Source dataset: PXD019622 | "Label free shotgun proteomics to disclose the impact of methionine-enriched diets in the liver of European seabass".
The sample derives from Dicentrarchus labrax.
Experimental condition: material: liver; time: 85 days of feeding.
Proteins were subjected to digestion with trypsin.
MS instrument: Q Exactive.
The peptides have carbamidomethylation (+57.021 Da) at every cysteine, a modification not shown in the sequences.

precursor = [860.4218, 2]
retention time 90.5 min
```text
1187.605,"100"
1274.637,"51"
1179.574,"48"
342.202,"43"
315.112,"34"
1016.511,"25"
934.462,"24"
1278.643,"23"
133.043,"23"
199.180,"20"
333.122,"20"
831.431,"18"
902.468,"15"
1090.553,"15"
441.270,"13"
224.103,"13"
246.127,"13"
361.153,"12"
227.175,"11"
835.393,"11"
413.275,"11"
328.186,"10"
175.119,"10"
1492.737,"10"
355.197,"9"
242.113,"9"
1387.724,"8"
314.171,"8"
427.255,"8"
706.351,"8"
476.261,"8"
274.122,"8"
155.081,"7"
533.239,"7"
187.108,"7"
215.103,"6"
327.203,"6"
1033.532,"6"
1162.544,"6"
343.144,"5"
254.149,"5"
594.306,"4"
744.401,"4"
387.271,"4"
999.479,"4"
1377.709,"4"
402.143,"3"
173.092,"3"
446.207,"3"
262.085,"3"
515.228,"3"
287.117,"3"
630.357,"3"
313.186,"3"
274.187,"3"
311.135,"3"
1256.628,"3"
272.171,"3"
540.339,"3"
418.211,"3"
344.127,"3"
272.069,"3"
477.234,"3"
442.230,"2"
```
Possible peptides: {"ATCISPGVVETEFGPR": "99%"}
Modified residues: only the fixed ones | Chemical formula: C74H118N20O25S | Calculated monoisotopic mass: 1718.8298 Da | Error: -0.4 ppm | Intensity explained: 61% | Bonds covered: 12 of 15 | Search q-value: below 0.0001 | Taxon: Dicentrarchus labrax | Stretches of unproven order: A1-T2, T11-E12, F13-G14
Explained peaks:
175.12: y1
272.17: y2
476.26: y4
706.35: y6
835.39: y7
934.46: y8
1033.53: y9
1090.55: y10
1187.61: y11
594.31: y11^2
1274.64: y12
1387.72: y13
173.09: b2
333.12: b3
446.21: b4
533.24: b5
1016.51: y9-17
1256.63: y12-18
155.08: b2-18
315.11: b3-18
515.23: b5-18
418.21: a4
224.10: internal SPG-18
242.11: internal SPG
246.13: internal CI-28
254.15: internal PGV
262.09: internal TC
274.12: internal CI
328.19: internal VVE
343.14: internal CIS-18
355.20: internal ISPG
361.15: internal CIS
133.04: imm C(cam)